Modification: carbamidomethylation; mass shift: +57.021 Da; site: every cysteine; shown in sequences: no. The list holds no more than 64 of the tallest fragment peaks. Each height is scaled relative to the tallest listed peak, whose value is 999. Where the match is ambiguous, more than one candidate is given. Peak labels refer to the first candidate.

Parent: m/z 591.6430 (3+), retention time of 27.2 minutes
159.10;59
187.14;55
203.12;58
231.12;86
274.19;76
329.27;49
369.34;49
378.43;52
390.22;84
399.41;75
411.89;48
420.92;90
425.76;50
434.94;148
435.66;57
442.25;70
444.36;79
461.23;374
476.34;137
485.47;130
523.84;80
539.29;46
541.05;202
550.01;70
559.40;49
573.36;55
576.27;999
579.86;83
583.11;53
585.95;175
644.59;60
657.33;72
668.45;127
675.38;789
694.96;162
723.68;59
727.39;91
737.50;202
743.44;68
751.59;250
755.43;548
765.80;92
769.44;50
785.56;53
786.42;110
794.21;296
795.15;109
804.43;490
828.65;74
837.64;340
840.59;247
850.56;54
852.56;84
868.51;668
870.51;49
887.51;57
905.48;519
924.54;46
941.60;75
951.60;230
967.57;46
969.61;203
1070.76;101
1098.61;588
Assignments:
159.10 → a2
187.14 → b2
231.12 → y4^2+
378.43 → b7^2+
390.22 → y3
425.76 → b8-H2O^2+
434.94 → b8^2+
442.25 → b4
461.23 → y4
476.34 → b9-H2O^2+
485.47 → b9^2+
539.29 → b5
541.05 → b10-H2O^2+
550.01 → b10^2+
576.27 → y5
585.95 → prec-H2O^3+
668.45 → b6
675.38 → y6
727.39 → a7
737.50 → b7-H2O
755.43 → b7
786.42 → y7-H2O
794.21 → y14^2+
804.43 → y7
837.64 → y15^2+
850.56 → b8-H2O
868.51 → b8
905.48 → y8
951.60 → b9-H2O
969.61 → b9
1098.61 → b10
Interpretation: VSVRPESITEVDANTR [99%]
Mods: none
Elemental formula: C73H125N23O28
Monoisotopic mass: 1771.9064 Da
Precursor mass error: +0.4 ppm
Bonds covered: 12 of 15
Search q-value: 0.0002
Measured neutral mass: 1771.907 Da

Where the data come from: Cell pellet bead-beaten in RIPA buffer; proteins separated on 3-8% Tris-acetate gel, silver-stained, sliced by size range, reduced, alkylated, trypsin-digested in gel; nanoLC-MS/MS on Orbitrap Fusion Lumos. Experimental condition: run type: fraction series; organism: Candidatus Nanohaloarchaeum antarcticus with Halorubrum lacusprofundi (enrichment co-culture); material: cells (whole cell protein extract); extract: SDS-PAGE gel slice, in-gel trypsin digest; fraction: gel slice below 52 kDa. The enzyme used for digestion was trypsin. Tandem mass spectra were obtained on Orbitrap Fusion Lumos. Low-resolution MS/MS; allow 0.5 m/z on fragment masses.